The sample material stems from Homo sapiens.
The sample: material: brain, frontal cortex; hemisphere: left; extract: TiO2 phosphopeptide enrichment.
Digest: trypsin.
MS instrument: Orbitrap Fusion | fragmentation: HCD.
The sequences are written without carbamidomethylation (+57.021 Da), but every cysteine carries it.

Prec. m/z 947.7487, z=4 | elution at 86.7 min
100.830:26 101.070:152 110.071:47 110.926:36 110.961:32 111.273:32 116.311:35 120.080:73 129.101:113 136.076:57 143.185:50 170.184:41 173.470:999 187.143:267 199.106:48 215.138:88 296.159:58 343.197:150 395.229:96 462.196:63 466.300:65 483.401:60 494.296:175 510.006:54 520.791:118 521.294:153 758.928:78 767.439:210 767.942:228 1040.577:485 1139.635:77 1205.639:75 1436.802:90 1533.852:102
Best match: TIQFVDWCPTGFKVGINYQPPTVVPGGDLAKVQR 0.60; alternatively another sequence or form 0.40
Peaks accounted for: 1040.577 [y10] | 520.791 [y10(2+)] | 1139.635 [y11] | 1436.802 [y14] | 1533.852 [y15] | 767.439 [y15(2+)] | 215.138 [b2] | 343.197 [b3] | 758.928 [y15-NH3(2+)] | 187.143 [a2] | 199.106 [int PT] | 296.159 [int PPT] | 395.229 [int PPTV] | 494.296 [int PPTVV] | 101.070 [Q immonium] | 120.080 [F immonium] | 136.076 [Y immonium] | 521.294 [y10(2+)+i] | 767.942 [y15(2+)+i]